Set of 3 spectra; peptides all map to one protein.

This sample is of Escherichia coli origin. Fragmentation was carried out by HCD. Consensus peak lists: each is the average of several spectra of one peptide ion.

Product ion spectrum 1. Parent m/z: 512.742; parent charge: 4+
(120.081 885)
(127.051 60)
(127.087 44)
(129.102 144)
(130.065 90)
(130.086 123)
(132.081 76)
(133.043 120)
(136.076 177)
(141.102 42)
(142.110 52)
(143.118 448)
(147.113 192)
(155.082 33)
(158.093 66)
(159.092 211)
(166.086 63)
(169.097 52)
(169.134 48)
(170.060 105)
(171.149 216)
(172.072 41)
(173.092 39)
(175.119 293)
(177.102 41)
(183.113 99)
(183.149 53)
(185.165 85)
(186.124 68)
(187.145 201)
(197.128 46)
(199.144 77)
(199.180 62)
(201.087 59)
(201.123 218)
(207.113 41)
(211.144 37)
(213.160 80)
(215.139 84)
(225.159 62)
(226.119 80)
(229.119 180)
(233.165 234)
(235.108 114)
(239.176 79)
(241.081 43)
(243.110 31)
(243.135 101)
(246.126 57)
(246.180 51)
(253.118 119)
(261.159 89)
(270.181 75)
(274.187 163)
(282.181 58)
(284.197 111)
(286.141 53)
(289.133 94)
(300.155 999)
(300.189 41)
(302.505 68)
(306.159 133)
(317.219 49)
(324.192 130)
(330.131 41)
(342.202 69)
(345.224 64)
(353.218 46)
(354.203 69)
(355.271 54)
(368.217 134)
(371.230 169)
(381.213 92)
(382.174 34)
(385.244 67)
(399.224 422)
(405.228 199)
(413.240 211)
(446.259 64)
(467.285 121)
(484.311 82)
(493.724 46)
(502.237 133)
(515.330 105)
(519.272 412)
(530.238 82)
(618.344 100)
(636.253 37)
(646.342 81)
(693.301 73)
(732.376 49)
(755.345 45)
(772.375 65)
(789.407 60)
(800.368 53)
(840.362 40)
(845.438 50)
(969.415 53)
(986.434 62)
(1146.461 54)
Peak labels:
175.119: y1 +R
306.159: y2 +M
405.228: y3 +V
519.272: y4 +N
618.344: y5 +V
732.376: y6 +N
789.407: y7 +G
986.434: b8
493.724: b8++
1146.461: b9 +C[Carbamidomethyl]
158.093: y1-NH3
289.133: y2-NH3
502.237: y4-NH3
772.375: y7-NH3
286.141: internal GID
120.081: imm F
133.043: imm C(cam)
159.092: imm W
Candidate: WGIDHTFEC[Carbamidomethyl]IGNVNVMR - very high

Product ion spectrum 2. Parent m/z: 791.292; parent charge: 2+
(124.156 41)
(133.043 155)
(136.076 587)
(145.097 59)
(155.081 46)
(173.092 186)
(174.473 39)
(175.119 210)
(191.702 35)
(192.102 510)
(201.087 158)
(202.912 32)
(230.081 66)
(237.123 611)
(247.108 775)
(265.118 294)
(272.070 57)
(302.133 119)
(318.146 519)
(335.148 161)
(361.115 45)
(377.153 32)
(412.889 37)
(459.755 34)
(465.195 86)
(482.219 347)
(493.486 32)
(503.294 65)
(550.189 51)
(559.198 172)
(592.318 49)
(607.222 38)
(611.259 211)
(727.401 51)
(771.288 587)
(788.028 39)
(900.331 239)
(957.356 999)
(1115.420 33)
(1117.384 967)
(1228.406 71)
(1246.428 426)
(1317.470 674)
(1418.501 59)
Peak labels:
175.119: y1 +R
335.148: y2 +C[Carbamidomethyl]
482.219: y3 +F
611.259: y4 +E
771.288: y5 +C[Carbamidomethyl]
900.331: y6 +E
957.356: y7 +G
1117.384: y8 +C[Carbamidomethyl]
559.198: y8++
1246.428: y9 +E
1317.470: y10 +A
1418.501: y11 +T
265.118: b2 +YT
465.195: b4 +AE
550.189: y8-H2O++
1228.406: y9-H2O
247.108: b2-H2O
318.146: b3-H2O
607.222: b5-H2O
237.123: a2
145.097: internal TA-CO
155.081: internal TA-H2O
173.092: internal TA
201.087: internal AE
302.133: internal TAE
361.115: internal AEC[Carbamidomethyl]
133.043: imm C(cam)
136.076: imm Y
Candidate: YTAEC[Carbamidomethyl]GEC[Carbamidomethyl]EFC[Carbamidomethyl]R - very high

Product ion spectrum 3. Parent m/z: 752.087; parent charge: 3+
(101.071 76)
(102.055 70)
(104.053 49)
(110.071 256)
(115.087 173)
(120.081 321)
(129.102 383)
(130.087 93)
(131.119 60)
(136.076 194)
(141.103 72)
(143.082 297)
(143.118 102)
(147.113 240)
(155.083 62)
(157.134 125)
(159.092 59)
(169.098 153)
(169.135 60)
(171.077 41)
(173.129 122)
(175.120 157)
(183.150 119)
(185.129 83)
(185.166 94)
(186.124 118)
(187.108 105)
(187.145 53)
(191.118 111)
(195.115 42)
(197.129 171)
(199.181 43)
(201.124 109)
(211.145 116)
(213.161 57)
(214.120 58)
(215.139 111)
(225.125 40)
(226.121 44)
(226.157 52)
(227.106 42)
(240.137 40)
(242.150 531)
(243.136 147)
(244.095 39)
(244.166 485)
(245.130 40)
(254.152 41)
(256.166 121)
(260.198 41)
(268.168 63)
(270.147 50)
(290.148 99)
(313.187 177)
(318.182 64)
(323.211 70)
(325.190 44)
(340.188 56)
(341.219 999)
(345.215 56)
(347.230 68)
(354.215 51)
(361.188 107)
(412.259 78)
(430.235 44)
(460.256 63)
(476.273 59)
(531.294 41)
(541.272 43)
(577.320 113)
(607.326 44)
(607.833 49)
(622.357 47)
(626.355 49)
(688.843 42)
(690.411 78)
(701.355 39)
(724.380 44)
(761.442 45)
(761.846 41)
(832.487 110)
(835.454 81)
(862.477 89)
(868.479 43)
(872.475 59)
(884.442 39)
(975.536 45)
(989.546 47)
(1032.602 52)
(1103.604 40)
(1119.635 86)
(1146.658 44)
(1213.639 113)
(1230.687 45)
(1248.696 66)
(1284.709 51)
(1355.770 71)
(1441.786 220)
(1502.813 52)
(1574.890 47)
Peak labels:
147.113: y1 +K
244.166: y2 +P
341.219: y3 +P
412.259: y4 +A
256.166: y5++ +V
626.355: y6 +D
868.479: y8 +EI
1441.786: y13
862.477: y16++ +PGK
143.082: b2 +AA
242.150: b3 +V
313.187: b4 +A
460.256: b5 +F
531.294: b6 +A
872.475: b17++
129.102: y1-H2O
130.087: y1-NH3
226.157: y2-H2O
323.211: y3-H2O
1213.639: y11-H2O
607.326: y11-H2O++
115.087: a2
141.103: internal AP-CO
155.083: internal PG
169.098: internal AP
183.150: internal PL-CO
185.166: internal IV-CO
186.124: internal GK
195.115: internal PP
211.145: internal PL
213.161: internal IV
215.139: internal EI-CO
225.125: internal EI-H2O
226.121: internal APG
243.136: internal EI
268.168: internal VAP
290.148: internal AFA
318.182: internal VAF
354.215: internal APGK
102.055: imm E
120.081: imm F
607.833: y11-H2O++ M+1
Candidate: AAVAFAPGKPLEIVEIDVAPPK + a sodium ion in place of a proton (+21.982 Da) (site open) - very high

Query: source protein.
S-(hydroxymethyl)glutathione dehydrogenase (frmA, P25437).

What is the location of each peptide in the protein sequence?
AAVAFAPGKPLEIVEIDVAPPK (5-26), YTAECGECEFCR (88-99), WGIDHTFECIGNVNVMR (255-271).

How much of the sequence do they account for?
Residue count: 51 covered of 369 total (14%).